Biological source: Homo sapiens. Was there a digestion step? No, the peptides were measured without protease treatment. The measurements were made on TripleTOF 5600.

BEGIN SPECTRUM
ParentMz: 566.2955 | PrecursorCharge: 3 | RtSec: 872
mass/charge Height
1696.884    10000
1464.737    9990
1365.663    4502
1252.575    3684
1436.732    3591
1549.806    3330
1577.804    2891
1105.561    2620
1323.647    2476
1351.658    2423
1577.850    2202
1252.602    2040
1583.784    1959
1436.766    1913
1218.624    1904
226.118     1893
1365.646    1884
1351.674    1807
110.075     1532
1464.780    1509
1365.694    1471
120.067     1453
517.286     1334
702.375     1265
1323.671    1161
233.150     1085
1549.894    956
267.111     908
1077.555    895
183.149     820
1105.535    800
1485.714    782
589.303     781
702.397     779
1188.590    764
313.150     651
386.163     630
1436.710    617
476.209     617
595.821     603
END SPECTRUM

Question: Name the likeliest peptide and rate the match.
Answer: {"LPQSYLIHEHM(+15.99)VIT": 0.98}

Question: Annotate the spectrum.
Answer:
| m/z | ion |
|---|---|
| 120.07 | y1 |
| 233.15 | y2 |
| 1583.78 | y13 |
| 589.30 | b5 |
| 702.38 | b6 |
| 1218.62 | b10 |
| 1365.66 | b11 |
| 1464.74 | b12 |
| 1577.80 | b13 |
| 183.15 | a2 |
| 1436.73 | a12 |
| 1696.88 | p |
| 313.15 | int. PQS |